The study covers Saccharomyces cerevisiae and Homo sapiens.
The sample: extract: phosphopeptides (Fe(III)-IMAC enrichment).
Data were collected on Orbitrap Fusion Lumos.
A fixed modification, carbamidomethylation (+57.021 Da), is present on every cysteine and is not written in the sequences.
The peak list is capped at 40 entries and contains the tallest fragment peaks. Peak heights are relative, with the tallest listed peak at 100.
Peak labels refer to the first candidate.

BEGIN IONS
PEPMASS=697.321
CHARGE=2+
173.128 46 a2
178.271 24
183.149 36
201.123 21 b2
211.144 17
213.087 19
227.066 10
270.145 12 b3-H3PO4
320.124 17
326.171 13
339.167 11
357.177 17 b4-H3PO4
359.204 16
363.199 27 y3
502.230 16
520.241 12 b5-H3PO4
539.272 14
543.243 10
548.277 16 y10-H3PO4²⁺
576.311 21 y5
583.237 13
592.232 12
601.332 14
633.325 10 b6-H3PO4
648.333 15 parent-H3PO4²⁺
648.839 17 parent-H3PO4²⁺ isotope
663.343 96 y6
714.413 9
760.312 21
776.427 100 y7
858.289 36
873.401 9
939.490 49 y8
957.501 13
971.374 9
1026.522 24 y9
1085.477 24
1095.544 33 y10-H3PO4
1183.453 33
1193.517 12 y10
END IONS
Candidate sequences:
  SLS[Phospho]SYLSNVSTR, fairly confident
PTMs: phosphorylation on S3; Formula: C55H93N16O24P; Bonds covered: 7 of 11; Neutral mass: 1392.627 Da; Order not fixed by the main ion series: S1-L2, N8-V9, S10-R12